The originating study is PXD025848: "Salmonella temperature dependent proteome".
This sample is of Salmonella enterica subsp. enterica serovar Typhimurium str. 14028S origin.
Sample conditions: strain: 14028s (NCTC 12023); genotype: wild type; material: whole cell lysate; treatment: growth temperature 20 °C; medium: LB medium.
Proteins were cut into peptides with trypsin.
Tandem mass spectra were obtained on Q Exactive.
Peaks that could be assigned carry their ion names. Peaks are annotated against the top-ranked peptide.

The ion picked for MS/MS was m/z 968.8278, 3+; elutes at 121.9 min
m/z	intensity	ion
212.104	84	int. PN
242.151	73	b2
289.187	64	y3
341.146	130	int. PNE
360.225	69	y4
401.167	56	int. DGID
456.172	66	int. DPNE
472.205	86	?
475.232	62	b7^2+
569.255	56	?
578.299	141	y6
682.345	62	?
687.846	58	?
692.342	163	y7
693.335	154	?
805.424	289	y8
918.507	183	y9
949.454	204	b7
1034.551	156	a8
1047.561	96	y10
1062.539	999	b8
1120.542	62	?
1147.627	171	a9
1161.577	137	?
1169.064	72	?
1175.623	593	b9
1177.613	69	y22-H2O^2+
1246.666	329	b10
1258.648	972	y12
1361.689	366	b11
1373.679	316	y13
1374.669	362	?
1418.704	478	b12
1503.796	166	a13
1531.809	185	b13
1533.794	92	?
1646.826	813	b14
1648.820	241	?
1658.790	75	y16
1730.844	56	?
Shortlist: {"LQQYREMLIADGIDPNELLNSMAAAK": 0.99}
Precursor error: +3.3 ppm | Explained intensity: 84% | Observed mass: 2903.462 Da | Order not shown by the fragments: L1-Q2, Q3-M7, P15-N16, S21-M22, A24-K26